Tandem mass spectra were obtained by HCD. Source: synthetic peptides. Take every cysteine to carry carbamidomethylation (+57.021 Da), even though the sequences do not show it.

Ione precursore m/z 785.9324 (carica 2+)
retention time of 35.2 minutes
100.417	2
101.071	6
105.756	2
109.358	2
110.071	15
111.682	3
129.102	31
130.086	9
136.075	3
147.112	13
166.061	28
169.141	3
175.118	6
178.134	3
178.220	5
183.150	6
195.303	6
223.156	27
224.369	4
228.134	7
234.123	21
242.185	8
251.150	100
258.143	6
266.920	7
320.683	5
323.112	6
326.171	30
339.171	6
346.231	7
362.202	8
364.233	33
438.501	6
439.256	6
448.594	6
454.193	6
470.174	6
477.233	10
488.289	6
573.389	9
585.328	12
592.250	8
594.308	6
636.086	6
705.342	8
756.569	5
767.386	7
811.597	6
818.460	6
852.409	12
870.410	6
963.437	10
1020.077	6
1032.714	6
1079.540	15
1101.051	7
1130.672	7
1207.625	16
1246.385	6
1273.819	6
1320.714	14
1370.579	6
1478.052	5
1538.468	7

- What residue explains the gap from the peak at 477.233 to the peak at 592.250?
  Measured gap 115.017 versus residue mass 115.027: a match to aspartate (D).

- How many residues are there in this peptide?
  13 amino acid residues.

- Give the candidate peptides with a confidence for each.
  LHLKVQFLDDSQK
Confidence in the match: 0.99
Could also be: none close

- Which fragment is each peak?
  101.07	Q immonium
110.07	H immonium
129.10	y1-H2O
130.09	y1-NH3
147.11	y1
223.16	a2
228.13	VQ internal
242.19	LK internal
251.15	b2
258.14	y2-NH3
362.20	y3
364.23	b3
477.23	y4
488.29	VQFL internal
573.39	b5-H2O
592.25	y5
705.34	y6
852.41	y7
963.44	y8-NH3
1079.54	y9
1207.63	y10
1320.71	y11

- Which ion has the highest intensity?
  The annotation at m/z 251.150 is b2, which stands for the first 2 residues (LH), charge 1+.

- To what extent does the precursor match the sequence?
  With a calculated m/z of 785.9330, the error comes to -0.8 ppm.

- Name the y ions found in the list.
  y1, y3, y4, y5, y6, y7, y9, y10 and y11.